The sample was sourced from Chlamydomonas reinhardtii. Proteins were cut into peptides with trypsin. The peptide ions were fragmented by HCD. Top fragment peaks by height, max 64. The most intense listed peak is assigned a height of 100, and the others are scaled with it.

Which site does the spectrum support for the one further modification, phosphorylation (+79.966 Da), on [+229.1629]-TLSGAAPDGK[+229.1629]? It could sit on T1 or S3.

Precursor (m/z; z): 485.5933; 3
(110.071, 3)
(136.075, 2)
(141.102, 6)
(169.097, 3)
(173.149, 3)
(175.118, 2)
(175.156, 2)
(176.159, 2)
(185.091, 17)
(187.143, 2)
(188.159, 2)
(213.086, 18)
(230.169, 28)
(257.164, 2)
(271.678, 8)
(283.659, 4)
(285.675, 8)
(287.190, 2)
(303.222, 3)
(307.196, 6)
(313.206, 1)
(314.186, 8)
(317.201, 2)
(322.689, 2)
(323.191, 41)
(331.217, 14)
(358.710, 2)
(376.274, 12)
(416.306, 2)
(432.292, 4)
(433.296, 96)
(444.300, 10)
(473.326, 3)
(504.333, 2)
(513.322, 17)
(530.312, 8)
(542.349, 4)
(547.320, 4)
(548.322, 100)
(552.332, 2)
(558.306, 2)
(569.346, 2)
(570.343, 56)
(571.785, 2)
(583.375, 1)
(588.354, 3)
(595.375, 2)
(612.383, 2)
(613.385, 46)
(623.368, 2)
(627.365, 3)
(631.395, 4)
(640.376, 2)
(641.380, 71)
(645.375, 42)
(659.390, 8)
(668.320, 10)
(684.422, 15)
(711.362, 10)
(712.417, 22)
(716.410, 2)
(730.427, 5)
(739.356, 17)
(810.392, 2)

Looking at b1 at 331.217 and b2 at 444.300, the match is with S3, not with T1. The site of modification is S3; the peptide is [+229.1629]-TLS[+79.9663]GAAPDGK[+229.1629].

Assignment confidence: near certain
What each peak is: 376.27 -> y1 | 433.30 -> y2 | 548.32 -> y3 | 645.38 -> y4 | 323.19 -> y4^2 | 716.41 -> y5 | 358.71 -> y5^2 | 331.22 -> b1 | 444.30 -> b2 | 668.32 -> b4 | 739.36 -> b5 | 810.39 -> b6 | 530.31 -> y3-H2O | 627.37 -> y4-H2O | 314.19 -> y4-H2O^2 | 513.32 -> b3-H3PO4 | 570.34 -> b4-H3PO4 | 641.38 -> b5-H3PO4 | 712.42 -> b6-H3PO4 | 303.22 -> a1 | 416.31 -> a2 | 711.36 -> a5 | 141.10 -> AP-CO internal | 169.10 -> AP internal | 185.09 -> PD-CO internal | 213.09 -> PD internal | 230.17 -> tag ion